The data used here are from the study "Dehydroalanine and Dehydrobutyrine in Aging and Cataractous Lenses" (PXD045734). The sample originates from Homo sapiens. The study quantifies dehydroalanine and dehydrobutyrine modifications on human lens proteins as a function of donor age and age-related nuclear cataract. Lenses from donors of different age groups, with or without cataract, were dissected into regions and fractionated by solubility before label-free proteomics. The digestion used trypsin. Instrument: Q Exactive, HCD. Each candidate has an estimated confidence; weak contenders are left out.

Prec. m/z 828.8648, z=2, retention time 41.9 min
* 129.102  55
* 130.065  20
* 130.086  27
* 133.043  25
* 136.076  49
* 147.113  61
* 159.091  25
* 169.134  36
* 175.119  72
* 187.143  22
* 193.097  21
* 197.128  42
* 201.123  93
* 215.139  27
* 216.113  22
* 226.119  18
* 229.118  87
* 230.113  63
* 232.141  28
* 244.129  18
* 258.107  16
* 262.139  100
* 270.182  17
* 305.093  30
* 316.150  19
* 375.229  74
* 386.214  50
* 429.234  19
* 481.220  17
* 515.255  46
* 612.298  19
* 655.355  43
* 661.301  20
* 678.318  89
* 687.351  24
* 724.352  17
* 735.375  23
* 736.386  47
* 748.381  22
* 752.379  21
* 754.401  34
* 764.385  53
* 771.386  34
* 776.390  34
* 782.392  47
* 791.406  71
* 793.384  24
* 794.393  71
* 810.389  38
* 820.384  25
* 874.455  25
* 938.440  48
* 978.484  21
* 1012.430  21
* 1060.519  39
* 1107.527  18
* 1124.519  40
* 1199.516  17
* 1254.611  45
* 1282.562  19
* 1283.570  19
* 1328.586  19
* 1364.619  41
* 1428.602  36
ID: VESGC[Carbamidomethyl]WM[Oxidation]LYERPN
Probability correct: 50%
Lower-ranked matches: VESGC[Carbamidomethyl]WM[Oxidation]IYERPN, 50%
The I/L forms fit the peaks equally well.
Neutral mass: 1655.715 Da
Marked peaks, assuming the first: 230.113 (y2) | 386.214 (y3) | 515.255 (y4) | 678.318 (y5) | 791.406 (y6) | 938.440 (y7) | 1124.519 (y8) | 1428.602 (y11) | 229.118 (b2) | 316.150 (b3) | 1060.519 (y8-CH4SO) | 201.123 (a2) | 305.093 (int. SGC[Carbamidomethyl]) | 133.043 (imm C(cam)) | 136.076 (imm Y) | 159.091 (imm W)